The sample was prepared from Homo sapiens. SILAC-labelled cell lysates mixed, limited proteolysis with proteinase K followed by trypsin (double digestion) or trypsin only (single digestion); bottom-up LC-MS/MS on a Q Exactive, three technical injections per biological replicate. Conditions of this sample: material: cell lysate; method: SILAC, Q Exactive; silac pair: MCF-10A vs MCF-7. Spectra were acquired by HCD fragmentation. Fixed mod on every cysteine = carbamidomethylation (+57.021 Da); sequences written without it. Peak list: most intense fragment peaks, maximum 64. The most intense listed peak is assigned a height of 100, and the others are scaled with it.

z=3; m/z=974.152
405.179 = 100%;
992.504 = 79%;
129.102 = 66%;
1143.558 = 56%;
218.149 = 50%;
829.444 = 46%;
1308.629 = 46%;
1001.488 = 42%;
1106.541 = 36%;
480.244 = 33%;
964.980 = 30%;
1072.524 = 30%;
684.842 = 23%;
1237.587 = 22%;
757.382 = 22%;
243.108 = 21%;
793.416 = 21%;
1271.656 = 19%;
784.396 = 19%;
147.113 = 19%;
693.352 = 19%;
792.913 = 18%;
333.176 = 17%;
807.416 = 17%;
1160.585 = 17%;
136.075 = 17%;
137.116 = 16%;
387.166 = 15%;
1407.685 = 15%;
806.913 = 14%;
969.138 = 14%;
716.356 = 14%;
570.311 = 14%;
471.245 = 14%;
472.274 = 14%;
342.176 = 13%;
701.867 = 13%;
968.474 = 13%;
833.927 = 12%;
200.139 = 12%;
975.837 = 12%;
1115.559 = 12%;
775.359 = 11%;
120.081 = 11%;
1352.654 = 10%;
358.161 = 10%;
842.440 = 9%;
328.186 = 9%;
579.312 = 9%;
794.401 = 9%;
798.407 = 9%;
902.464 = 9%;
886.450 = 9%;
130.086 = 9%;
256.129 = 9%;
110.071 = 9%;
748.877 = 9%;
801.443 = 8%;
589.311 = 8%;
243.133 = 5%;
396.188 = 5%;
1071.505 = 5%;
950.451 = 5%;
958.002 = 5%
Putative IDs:
* TDTERLIGDAAKNQVAMNPTNTVFDAK (prob. 0.99)
Modifications: none; Elemental formula: C123H202N36O44S; Matched intensity: 67%; Bond coverage: 18 of 26; From protein: Heat shock cognate 71 kDa protein (HSPA8, P11142); Measured neutral mass: 2919.434 Da; Stretches of unproven order: T1-L6, G8-D9, P19-T20, N21-T22
Assignments:
992.504  y9+
129.102  y1-H2O+
1143.558  b11+
218.149  y2+
829.444  b7+
1308.629  y12+
1001.488  b9+
1106.541  y10+
480.244  y4+
964.980  b18++
1072.524  b10+
684.842  b13-NH3++
1237.587  y11+
757.382  b14++
243.108  int(NQ)
1271.656  b12+
147.113  y1+
693.352  b13++
333.176  y3+
807.416  b15++ isotope
1407.685  y13+
806.913  b15++
716.356  b6+
342.176  int(NQV)
968.474  precursor-NH3+++
833.927  b16-NH3++
200.139  y2-H2O+
1115.559  a11+
120.081  Imm-F
842.440  b16++
579.312  y5+
794.401  y7+
798.407  b15-NH3++
130.086  y1-NH3+
801.443  a7+